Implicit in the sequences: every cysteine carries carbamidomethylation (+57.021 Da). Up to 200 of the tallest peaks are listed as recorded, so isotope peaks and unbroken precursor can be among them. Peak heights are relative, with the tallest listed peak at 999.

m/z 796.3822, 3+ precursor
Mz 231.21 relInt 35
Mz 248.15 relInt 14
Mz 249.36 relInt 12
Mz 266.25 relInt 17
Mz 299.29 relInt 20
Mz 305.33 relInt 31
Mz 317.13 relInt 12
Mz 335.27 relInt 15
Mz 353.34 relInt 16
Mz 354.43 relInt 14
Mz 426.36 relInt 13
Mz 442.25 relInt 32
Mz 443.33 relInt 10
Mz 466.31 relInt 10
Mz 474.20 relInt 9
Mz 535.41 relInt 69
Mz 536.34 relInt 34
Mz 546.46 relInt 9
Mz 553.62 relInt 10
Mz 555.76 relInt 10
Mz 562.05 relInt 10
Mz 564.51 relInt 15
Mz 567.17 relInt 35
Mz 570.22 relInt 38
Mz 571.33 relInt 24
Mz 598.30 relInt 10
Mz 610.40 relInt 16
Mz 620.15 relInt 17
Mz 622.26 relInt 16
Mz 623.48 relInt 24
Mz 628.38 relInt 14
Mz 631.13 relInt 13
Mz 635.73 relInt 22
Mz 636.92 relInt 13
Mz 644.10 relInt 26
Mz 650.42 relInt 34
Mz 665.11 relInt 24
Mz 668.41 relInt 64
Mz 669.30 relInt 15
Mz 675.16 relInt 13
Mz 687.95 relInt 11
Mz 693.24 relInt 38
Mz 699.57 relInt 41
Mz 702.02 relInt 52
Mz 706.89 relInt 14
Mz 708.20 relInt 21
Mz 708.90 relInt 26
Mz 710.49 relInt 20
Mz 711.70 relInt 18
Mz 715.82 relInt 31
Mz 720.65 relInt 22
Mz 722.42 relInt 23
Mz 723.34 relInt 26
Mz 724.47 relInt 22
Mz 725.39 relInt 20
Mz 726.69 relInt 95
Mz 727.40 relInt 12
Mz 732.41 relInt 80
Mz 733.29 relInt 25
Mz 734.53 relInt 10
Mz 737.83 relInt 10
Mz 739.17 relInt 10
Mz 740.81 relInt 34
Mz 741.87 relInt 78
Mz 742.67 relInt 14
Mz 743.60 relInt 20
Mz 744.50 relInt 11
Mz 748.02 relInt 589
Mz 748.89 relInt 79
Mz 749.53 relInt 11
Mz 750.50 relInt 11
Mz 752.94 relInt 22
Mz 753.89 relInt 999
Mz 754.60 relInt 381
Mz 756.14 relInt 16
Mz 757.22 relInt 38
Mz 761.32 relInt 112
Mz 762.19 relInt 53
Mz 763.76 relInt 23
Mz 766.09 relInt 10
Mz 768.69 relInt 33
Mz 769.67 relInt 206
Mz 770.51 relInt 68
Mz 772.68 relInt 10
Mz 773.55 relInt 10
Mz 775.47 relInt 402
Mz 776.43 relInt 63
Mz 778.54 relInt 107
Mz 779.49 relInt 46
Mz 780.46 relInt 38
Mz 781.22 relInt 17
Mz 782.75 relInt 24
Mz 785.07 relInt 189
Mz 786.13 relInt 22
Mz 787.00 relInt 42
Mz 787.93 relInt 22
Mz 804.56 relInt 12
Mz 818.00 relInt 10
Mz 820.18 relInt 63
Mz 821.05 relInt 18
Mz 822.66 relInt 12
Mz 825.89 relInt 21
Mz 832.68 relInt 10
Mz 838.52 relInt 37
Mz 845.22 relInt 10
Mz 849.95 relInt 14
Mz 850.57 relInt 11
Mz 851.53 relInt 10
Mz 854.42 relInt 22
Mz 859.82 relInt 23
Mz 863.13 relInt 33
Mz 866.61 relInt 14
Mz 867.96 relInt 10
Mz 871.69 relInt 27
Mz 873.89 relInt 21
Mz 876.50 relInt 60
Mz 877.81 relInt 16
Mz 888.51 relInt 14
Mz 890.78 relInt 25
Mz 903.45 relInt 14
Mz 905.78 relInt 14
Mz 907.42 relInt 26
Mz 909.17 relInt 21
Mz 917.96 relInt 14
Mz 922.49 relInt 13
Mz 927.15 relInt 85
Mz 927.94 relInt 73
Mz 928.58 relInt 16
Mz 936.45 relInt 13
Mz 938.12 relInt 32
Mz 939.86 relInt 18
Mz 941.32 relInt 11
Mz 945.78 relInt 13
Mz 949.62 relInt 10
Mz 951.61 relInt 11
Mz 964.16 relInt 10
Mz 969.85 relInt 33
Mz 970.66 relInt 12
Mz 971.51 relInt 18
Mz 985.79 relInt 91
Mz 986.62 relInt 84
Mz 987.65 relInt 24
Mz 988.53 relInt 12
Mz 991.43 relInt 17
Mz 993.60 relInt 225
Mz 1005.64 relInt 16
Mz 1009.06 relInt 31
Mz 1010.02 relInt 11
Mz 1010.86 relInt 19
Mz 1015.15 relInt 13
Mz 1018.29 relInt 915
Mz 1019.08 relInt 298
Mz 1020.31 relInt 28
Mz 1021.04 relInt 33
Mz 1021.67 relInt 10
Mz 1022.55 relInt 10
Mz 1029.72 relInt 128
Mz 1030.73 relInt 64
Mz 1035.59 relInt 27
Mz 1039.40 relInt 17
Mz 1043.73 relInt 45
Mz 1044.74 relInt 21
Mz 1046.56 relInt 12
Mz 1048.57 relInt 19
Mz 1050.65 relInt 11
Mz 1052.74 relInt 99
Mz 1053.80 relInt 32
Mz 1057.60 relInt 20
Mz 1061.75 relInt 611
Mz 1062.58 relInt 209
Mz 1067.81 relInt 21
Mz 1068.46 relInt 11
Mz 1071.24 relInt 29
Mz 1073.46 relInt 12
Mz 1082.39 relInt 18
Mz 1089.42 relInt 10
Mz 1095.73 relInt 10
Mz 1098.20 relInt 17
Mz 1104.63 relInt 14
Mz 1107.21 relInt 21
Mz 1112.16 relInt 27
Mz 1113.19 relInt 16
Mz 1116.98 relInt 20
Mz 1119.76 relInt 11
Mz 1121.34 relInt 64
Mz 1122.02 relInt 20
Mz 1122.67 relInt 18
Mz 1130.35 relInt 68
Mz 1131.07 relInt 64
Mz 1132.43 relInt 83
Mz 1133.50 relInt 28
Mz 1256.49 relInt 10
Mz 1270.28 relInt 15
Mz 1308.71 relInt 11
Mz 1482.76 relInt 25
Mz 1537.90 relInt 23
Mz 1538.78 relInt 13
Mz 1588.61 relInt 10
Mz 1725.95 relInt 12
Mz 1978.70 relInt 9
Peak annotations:
mz,ion
753.89,y22+++
1018.29,y20++
1061.75,y21++ or b11
748.02,b22+++
775.47,b15++
769.67,y15++
761.32,y15-NH3++
1052.74,y21-H2O++
985.79,y9
927.15,b18++
1132.43,y10
535.41,y5
1130.35,y22++
820.18,y16++
876.50,y17++
702.02,b14++
838.52,y8
231.21,y2-NH3
650.42,y6
969.85,y19++
1133.50,y10 isotope
1537.90,y15
1538.78,y15 isotope
Proposed peptides: {"KHSPGEITGPGGHFM[Oxidation]TSDSSLTK": "near certain"}
Mods: oxidation on M15
Cleavages seen: 12 of 22
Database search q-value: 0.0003
Protein's organism: Mus musculus
Measured neutral mass: 2386.125 Da
Residues whose order the peaks leave open: H2-S3, G5-E6, G9-H13, T16-S17, S19-T22

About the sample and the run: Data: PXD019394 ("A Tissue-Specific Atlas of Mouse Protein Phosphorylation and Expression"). Sample source (organism): Mus musculus. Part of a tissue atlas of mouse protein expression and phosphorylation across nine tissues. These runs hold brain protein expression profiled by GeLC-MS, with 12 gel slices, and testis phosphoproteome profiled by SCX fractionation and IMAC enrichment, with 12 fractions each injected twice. Recorded for this sample: run type: fraction series; material: brain; extract: whole proteome, in-gel tryptic digest; fraction: 1. Digestion protease: trypsin. The spectra come from LTQ Orbitrap, and fragmentation was by CID. Fragment tolerance: 0.5 m/z.